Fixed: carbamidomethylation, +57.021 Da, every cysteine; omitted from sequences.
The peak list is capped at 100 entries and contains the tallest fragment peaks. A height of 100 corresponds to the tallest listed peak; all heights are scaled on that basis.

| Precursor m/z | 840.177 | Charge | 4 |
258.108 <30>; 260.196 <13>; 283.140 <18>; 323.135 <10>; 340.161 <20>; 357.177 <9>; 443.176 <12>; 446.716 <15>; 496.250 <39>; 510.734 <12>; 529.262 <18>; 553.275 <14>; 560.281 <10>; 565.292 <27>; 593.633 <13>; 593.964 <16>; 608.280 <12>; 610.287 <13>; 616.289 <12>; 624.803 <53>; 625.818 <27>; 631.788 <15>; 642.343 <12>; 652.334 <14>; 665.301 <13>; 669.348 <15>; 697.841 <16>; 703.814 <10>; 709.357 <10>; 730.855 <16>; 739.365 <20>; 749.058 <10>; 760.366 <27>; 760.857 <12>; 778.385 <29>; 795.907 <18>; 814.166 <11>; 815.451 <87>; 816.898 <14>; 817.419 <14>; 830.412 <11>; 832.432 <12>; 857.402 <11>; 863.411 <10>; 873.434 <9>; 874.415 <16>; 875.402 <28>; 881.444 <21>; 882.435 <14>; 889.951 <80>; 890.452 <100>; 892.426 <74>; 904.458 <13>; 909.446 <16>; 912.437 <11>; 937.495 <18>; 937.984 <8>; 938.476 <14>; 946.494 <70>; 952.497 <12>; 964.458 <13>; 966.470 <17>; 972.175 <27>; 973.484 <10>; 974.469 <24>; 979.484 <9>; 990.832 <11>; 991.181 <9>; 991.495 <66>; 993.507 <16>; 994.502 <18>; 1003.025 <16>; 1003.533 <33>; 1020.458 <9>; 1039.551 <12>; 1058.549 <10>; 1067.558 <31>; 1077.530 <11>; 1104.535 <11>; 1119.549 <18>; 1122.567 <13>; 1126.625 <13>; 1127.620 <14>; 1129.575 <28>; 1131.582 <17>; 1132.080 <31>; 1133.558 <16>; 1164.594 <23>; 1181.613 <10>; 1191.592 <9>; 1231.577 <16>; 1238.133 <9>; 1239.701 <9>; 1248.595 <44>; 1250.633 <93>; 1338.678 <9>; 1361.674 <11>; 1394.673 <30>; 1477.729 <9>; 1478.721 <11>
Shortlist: not identified
Observed mass: 3356.679 Da

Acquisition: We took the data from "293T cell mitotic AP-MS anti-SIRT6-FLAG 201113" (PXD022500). Organism: Homo sapiens. The sample: strain: HEK293T; material: cells; treatment: paclitaxel (mitotic arrest); time: mitosis; medium: DMEM with 10% fetal bovine serum; extract: anti-FLAG immunoprecipitation, in-gel digest. Enzyme: trypsin. Instrument: Q Exactive HF, HCD.